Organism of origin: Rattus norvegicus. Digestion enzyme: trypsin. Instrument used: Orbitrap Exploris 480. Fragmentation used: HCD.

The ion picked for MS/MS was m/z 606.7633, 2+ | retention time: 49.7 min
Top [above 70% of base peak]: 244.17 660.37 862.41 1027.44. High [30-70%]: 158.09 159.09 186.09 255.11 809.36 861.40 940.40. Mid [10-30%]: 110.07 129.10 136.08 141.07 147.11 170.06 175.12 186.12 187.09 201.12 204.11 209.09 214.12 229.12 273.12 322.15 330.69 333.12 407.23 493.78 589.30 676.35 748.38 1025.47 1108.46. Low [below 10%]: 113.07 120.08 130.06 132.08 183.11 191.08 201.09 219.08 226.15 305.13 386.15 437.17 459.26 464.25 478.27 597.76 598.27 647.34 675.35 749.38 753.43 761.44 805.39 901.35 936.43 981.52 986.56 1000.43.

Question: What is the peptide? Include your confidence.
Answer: {"NASMC[Methylthio]PVSTTR": 0.99}

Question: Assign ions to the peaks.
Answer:
mz,ion
660.37,y6
1027.44,y9
809.36,y7
158.09,a2
186.09,b2
940.40,y8
255.11,b3-H2O
175.12,y1
273.12,b3
330.69,y6²⁺
464.25,y4
386.15,b4-H2O
597.76,precursor-H2O²⁺

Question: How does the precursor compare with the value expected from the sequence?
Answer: The theoretical value, m/z 606.7621, yields a relative error of +1.9 ppm.

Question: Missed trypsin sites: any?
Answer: No, none.